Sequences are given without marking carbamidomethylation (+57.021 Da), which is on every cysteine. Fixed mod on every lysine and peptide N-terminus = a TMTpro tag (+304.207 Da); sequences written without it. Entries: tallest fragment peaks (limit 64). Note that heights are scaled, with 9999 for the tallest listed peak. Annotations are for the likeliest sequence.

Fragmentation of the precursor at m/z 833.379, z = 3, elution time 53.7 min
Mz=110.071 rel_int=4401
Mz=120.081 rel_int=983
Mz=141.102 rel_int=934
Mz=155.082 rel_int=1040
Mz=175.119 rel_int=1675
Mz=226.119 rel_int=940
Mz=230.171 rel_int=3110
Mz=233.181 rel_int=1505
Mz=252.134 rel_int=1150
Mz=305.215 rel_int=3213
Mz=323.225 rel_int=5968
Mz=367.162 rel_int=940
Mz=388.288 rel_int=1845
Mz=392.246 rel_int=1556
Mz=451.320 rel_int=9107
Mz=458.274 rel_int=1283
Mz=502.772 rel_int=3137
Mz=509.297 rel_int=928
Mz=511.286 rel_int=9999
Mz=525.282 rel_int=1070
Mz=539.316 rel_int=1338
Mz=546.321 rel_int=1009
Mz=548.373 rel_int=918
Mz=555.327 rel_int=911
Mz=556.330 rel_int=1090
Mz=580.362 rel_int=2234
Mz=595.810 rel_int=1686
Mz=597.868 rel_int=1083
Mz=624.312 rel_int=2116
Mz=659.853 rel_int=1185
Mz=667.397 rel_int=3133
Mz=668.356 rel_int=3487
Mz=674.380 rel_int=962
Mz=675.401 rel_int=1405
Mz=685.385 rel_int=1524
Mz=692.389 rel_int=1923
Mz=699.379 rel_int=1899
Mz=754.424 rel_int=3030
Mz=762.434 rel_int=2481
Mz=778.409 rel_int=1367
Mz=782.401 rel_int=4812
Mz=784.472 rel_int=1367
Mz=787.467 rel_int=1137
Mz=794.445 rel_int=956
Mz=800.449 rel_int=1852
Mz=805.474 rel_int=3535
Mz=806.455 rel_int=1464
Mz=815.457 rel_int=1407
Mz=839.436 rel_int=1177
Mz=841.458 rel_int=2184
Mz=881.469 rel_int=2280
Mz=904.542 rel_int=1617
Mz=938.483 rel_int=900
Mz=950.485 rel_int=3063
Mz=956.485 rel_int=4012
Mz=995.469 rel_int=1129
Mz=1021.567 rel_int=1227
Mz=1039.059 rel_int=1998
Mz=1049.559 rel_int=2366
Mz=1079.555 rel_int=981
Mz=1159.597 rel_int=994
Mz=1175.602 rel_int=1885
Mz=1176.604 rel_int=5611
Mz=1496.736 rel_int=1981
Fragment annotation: 451.320: y1 +K; 580.362: y2 +E; 667.397: y3 +S; 754.424: y4 +S; 841.458: y5 +S; 956.485: y6 +D; 392.246: b1 +S; 539.316: b2 +F; 668.356: b3 +E; 782.401: b4 +N; 881.469: b5 +V; 938.483: y6-H2O; 950.485: b6-H3PO4; 1049.559: b7-H3PO4; 120.081: imm. F; 305.215: tag ion
Hits:
* SFENVS(+79.97)VES(+79.97)VDSSSEK (confidence 99%)
Modifications: phosphorylation on S6 and phosphorylation on S9 | Chemical formula: C87[13C]14H164N20[15N]4O44P2 | Theoretical neutral mass: 2497.1160 Da | Backbone bonds with an ion: 11 of 15 | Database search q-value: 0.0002 | From protein: Rho GTPase-activating protein 29 (ARHGAP29, Q52LW3) | Residues: 171-186 | Protein's organism: Homo sapiens | Precursor neutral mass: 2497.115 Da | Residues the ladder does not order: S6-V10

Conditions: Sample from Homo sapiens. The protease here was trypsin. Instrument: Orbitrap Exploris 480 (fragmentation by HCD).